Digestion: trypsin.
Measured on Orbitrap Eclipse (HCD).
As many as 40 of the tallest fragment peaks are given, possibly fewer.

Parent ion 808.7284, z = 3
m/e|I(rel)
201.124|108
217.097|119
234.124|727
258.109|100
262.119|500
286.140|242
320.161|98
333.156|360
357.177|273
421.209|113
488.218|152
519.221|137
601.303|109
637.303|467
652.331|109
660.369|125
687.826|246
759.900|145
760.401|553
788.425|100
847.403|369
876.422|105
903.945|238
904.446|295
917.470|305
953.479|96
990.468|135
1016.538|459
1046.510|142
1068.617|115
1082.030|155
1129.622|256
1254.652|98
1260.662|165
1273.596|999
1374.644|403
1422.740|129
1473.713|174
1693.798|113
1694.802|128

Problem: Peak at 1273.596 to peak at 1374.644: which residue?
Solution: The step is 101.048; threonine (T) has residue mass 101.048 and matches it.

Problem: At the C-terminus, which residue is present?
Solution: Lysine, K.

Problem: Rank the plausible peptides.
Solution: NFAGEVLGYVTPWNSHGYDVAK - secure

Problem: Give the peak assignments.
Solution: y2-NH3 at 201.124, a2 at 234.124, int(AGE) at 258.109, b2 at 262.119, int(GYV) at 320.161, b3 at 333.156, int(GYVT) at 421.209, b5 at 519.221, y11 2+ at 637.303, y6 at 652.331, y12 2+ at 687.826, y15 2+ at 847.403, y8 at 876.422, y16 2+ at 903.945, y16 2+ isotope at 904.446, y17 2+ at 953.479, y9 at 990.468, y19 2+ at 1046.510, y20 2+ at 1082.030, y11 at 1273.596, y12 at 1374.644, y13 at 1473.713, y15 at 1693.798, y15 isotope at 1694.802
Probable co-eluting peptide: DLGAMIVEQGTVLDR, 2+, precursor 808.92. Ions: b3 at 286.140, b4 at 357.177, b5 at 488.218, b6 at 601.303, y6 at 660.369, y7 at 788.425, y8 at 917.470, y9 at 1016.538, y10 at 1129.622, y11 at 1260.662